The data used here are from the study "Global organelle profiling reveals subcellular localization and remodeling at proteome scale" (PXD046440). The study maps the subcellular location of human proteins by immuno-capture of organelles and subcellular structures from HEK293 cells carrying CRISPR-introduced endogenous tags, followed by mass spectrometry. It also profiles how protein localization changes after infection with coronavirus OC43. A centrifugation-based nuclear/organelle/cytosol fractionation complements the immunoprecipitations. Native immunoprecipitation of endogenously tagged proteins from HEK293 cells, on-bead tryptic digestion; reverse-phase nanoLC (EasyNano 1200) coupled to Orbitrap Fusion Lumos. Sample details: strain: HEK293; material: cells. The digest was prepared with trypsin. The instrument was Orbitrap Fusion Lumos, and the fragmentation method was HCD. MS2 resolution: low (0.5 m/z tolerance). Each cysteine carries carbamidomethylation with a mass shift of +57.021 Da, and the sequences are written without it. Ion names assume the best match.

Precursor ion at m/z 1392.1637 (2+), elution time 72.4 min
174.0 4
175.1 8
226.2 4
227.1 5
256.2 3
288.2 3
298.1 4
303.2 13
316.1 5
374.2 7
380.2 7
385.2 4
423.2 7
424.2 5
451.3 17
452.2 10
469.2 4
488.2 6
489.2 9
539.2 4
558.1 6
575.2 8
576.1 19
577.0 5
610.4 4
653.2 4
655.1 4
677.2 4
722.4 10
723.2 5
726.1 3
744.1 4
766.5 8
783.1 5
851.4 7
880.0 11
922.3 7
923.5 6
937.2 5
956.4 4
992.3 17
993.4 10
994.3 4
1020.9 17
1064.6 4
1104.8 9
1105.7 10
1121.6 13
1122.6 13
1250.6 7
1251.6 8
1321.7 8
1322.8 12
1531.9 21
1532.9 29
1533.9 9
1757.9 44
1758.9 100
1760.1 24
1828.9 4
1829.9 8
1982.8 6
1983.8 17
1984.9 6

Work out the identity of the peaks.
174.0 b1
175.1 y1
288.2 y2
303.2 b2
374.2 b3
488.2 y4
489.2 b4
558.1 b5-H2O
575.2 y5
576.1 b5
577.0 b5 isotope
655.1 b6-H2O
722.4 y6
723.2 y6 isotope
726.1 b7-H2O
744.1 b7
766.5 y15++
783.1 b8-H2O
851.4 y7
922.3 y8
937.2 b10-H2O
992.3 y20++
1020.9 y21++
1064.6 y10
1104.8 y23++
1121.6 y11
1250.6 y12
1321.7 y13
1531.9 y15
1757.9 y17
1828.9 y18

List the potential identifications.
(ac)-MEADSPAGPGAPEPLAEGAAAEFSSLLR
Match confidence: very high, 99%
Next best: none in contention

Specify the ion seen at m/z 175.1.
The peak at m/z 175.1 belongs to y1, i.e. the last residue (R), charge 1+.